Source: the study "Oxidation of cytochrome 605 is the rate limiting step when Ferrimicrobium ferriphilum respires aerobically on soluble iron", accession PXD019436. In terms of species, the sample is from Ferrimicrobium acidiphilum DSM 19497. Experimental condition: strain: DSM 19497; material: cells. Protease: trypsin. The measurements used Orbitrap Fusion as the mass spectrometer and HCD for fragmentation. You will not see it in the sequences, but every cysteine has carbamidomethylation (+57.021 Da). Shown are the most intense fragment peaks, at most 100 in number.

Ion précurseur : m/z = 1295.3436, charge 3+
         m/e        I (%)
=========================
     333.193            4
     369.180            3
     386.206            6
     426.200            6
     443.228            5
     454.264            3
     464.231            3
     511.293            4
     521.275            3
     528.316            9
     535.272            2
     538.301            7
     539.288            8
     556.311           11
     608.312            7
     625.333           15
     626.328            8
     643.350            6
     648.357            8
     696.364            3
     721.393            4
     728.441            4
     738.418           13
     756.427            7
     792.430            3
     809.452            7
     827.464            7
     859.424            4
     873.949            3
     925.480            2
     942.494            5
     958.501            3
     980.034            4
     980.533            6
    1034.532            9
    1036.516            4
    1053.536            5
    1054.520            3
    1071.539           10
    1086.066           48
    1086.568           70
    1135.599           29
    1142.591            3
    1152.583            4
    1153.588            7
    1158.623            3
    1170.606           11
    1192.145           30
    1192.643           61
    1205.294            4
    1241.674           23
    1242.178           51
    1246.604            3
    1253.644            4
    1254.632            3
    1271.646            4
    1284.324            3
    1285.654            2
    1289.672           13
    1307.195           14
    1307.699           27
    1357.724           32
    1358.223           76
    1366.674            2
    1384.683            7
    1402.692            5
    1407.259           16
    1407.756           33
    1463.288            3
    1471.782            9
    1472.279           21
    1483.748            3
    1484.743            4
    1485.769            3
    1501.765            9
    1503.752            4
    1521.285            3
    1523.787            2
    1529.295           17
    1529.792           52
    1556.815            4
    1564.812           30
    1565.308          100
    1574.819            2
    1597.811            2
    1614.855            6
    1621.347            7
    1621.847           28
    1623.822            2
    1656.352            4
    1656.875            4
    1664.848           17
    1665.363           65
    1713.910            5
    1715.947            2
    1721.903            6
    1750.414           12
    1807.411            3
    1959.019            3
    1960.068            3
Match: TGINGLSIADEVTMVIVPDLVTAATRPDGTIDLAMWK
Probability: 99%
Modified residues: none
Chemical formula: C171H283N43O55S2
Monoisotopic mass: 3883.0111 Da
Mass error: -0.6 ppm
Bonds covered: 24 of 36
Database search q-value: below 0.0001
From protein: Phage tail sheath protein (FEAC_28460, A0A0D8FR14)
Protein positions: 232-268
Protein's organism: Ferrimicrobium acidiphilum
Ions assigned: 333.193 y2, 369.180 b4-NH3, 386.206 b4, 426.200 b5-NH3, 443.228 b5, 464.231 y3, 528.316 a6, 535.272 y4, 538.301 b6-H2O, 539.288 b6-NH3, 556.311 b6, 625.333 b7-H2O, 643.350 b7, 648.357 y5, 738.418 b8-H2O, 756.427 b8, 809.452 b9-H2O, 827.464 b9, 873.949 y16^2+, 925.480 b10-NH3, 942.494 b10, 980.034 y18^2+, 980.533 y18^2+ 13C, 1034.532 y9, 1053.536 b11-H2O, 1054.520 b11-NH3, 1071.539 b11, 1086.066 y20^2+, 1086.568 y20^2+ 13C, 1135.599 y21^2+, 1152.583 b12-H2O, 1153.588 b12-NH3, 1170.606 b12, 1192.145 y22^2+, 1192.643 y22^2+ 13C, 1241.674 y23^2+, 1242.178 y23^2+ 13C, 1246.604 y11, 1253.644 b13-H2O, 1254.632 b13-NH3, 1271.646 b13, 1289.672 precursor-NH3^3+, 1307.195 y24^2+, 1307.699 y24^2+ 13C, 1357.724 y25^2+, 1358.223 y25^2+ 13C, 1384.683 b14-H2O, 1402.692 b14, 1407.259 y26^2+, 1407.756 y26^2+ 13C, 1471.782 y27^2+, 1472.279 y27^2+ 13C, 1483.748 b15-H2O, 1484.743 b15-NH3, 1485.769 y13-H2O, 1501.765 b15, 1503.752 y13, 1529.295 y28^2+, 1529.792 y28^2+ 13C, 1556.815 y14-H2O, 1564.812 y29^2+, 1565.308 y29^2+ 13C, 1574.819 y14, 1597.811 b16-NH3, 1614.855 b16, 1621.347 y30^2+, 1656.352 y31-NH3^2+, 1664.848 y31^2+, 1713.910 b17, 1959.019 y18